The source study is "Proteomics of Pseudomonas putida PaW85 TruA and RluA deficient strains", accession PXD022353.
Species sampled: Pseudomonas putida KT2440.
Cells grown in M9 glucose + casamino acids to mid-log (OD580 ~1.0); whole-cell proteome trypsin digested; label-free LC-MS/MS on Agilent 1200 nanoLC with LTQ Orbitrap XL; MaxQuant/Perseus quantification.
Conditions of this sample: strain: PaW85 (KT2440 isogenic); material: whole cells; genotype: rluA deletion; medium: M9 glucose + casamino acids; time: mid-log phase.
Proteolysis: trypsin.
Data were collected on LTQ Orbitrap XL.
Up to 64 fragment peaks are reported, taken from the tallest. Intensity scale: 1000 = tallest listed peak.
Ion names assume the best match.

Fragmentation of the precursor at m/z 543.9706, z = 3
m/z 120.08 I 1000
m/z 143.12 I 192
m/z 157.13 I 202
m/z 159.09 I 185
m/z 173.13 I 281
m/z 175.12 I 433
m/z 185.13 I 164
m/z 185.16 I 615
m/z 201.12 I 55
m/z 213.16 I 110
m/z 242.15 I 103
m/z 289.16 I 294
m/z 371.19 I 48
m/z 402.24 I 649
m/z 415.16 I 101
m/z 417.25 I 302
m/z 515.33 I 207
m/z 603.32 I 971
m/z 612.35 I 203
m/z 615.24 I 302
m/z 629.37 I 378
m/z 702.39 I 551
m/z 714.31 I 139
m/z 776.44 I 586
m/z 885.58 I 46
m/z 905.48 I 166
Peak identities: 120.08 = immonium F | 157.13 = a2 | 175.12 = y1 | 185.13 = b2 | 242.15 = b3 | 289.16 = y2 | 371.19 = IEQ internal | 402.24 = y3 | 515.33 = y4 | 629.37 = y5 | 776.44 = y6 | 905.48 = y7
Proposed sequence: LAGIEQLEFNLINR (confidence 99%)
PTMs: none; Calculated mass: 1628.8886 Da; Mass error: +0.8 ppm; Share of listed intensity explained: 51%; Backbone bonds with an ion: 9 of 13; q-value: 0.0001; Protein: P-type Zn(2+) transporter (cadA-III, Q88CP1); Taxon: Pseudomonas putida; Measured neutral mass: 1628.890 Da